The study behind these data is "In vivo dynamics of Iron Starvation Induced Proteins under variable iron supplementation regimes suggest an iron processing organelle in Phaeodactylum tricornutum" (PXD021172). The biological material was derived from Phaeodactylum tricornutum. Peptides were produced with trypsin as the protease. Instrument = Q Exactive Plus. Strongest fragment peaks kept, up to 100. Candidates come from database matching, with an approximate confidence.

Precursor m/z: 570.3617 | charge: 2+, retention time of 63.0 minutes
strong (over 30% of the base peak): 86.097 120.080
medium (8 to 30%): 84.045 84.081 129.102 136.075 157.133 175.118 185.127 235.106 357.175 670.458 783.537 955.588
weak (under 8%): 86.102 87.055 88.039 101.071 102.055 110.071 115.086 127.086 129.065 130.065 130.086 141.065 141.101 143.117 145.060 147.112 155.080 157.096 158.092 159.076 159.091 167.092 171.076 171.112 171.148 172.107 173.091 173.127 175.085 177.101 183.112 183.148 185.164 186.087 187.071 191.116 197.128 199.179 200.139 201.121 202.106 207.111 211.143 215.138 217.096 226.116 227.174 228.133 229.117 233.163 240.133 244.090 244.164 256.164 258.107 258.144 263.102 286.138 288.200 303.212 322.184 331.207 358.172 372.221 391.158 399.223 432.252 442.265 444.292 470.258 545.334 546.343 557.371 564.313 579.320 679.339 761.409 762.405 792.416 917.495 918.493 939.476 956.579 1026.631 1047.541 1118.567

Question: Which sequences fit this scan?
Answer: IAD[+57.0215]LLLLGVR - 90%

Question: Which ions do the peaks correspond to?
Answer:
86.097,imm L/I
157.133,a2
158.092,y1-NH3
175.118,y1
185.127,b2
331.207,y3
357.175,b3
399.223,internal D[+57.0215]LL
442.265,a4
444.292,y4
470.258,b4
557.371,y5
670.458,y6
783.537,y7
955.588,y8
1026.631,y9

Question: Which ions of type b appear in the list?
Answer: b2, b3 and b4.